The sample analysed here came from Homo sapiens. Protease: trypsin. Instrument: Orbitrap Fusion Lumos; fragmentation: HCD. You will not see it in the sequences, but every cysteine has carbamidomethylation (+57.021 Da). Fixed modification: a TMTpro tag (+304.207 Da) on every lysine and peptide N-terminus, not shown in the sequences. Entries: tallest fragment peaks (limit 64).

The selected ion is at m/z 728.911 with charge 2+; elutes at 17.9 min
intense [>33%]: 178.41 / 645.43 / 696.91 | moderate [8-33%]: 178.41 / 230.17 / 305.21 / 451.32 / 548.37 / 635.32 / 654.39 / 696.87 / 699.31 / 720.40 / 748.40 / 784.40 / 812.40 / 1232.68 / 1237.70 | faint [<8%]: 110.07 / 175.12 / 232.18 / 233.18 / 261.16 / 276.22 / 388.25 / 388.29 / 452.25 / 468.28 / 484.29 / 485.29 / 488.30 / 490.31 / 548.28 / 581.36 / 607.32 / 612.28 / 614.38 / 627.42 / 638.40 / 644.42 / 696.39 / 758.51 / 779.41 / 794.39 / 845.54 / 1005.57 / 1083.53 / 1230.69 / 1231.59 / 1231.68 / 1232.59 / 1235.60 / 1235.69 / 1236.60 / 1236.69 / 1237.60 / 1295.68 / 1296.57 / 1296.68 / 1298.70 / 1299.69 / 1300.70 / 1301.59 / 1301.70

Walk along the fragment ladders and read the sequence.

The precursor at m/z 728.911, charge 2+, has a neutral mass of 1455.807 Da.

From the C-terminus, the y series, with water plus one proton (19.018) as its origin:
y1 451.32: +432.30 = K(+304.21)
y2 548.37: +97.05 = P
y3 645.43: +97.06 = P
y4 758.51: +113.08 = L/I
y5 845.54: +87.03 = S
y6 1005.57: +160.03 = C(+57.02)
From the final y ion to the full peptide (MH+): 451.24 = M(+15.99) with the terminal +304.21

Here is the b series, read from the N-terminus and starting from a proton (1.007):
b1 452.25: +451.24 = M(+15.99) with the terminal +304.21
b2 612.28: +160.03 = C(+57.02)
b3 699.31: +87.03 = S
b4 812.40: +113.09 = L/I
Whole peptide (MH+, less water) minus the last b ion: 626.40 = an unassigned stretch

The peptide M[+15.9949]CSIPPK is the match, with a theoretical mass of 1455.807 Da. These steps cannot tell L from I.

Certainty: 99%
Fragment assignments: 305.21 cleaved tag; 451.32 y1+; 452.25 b1+; 548.28 b2-CH4SO+; 548.37 y2+; 612.28 b2+; 627.42 y3-H2O+; 635.32 b3-CH4SO+; 645.43 y3+; 696.91 precursor-CH4SO++; 699.31 b3+; 720.40 precursor-NH3++; 748.40 b4-CH4SO+; 758.51 y4+; 784.40 a4+; 794.39 b4-H2O+; 812.40 b4+; 845.54 y5+; 1005.57 y6+